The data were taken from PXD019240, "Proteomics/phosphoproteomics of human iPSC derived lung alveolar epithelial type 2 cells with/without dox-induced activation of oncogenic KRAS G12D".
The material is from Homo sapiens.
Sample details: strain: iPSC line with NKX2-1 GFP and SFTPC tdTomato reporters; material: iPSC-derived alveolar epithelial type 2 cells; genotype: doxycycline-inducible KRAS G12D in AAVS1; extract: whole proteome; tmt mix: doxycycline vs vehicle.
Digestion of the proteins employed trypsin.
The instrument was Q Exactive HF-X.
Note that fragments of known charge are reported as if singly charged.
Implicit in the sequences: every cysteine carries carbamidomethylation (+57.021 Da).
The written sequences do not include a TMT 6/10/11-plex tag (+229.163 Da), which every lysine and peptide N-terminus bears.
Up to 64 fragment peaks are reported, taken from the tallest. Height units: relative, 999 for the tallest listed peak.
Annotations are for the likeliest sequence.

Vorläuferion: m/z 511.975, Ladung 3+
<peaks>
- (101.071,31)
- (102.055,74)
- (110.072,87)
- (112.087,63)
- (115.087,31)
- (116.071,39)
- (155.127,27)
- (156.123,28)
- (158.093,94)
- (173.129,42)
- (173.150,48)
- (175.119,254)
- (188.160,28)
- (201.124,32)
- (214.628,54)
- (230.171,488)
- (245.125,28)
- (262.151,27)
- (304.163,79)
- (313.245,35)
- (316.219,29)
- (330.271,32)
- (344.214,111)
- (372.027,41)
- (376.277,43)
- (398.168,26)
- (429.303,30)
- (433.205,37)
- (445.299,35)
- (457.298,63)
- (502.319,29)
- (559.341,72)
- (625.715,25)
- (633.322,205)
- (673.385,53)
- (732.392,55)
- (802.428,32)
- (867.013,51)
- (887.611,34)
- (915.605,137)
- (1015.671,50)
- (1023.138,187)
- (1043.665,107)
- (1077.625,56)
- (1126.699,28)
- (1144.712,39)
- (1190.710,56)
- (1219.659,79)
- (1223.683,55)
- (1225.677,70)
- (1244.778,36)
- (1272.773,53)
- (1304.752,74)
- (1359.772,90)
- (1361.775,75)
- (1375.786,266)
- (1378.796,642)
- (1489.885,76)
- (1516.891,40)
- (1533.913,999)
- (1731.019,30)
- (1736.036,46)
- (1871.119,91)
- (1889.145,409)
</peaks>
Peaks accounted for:
| m/z | ion |
|---|---|
| 101.071 | Q immonium |
| 112.087 | R-NH3 immonium |
| 158.093 | y1-NH3 |
| 175.119 | y1 |
| 230.171 | intact tag |
| 245.125 | y2-NH3 |
| 262.151 | y2 |
| 316.219 | a1 |
| 344.214 | b1 |
| 429.303 | a2 |
| 457.298 | b2 |
| 887.611 | a4 |
| 915.605 | b4 |
| 1015.671 | a5 |
| 1043.665 | b5 |
| 1077.625 | y7 |
| 1126.699 | b6-H2O |
| 1144.712 | b6 |
| 1190.710 | y8 |
| 1244.778 | a7 |
| 1272.773 | b7 |
| 1533.913 | precursor |
Putative peptide: NITKQTQSR
Confidence: 0.99
Could also be: none
Modifications: only the fixed ones; Theoretical neutral mass: 1532.9040 Da; Protein match: Insulin-like growth factor 2 mRNA-binding protein 2 (IGF2BP2, Q9Y6M1); Position in protein: 218-226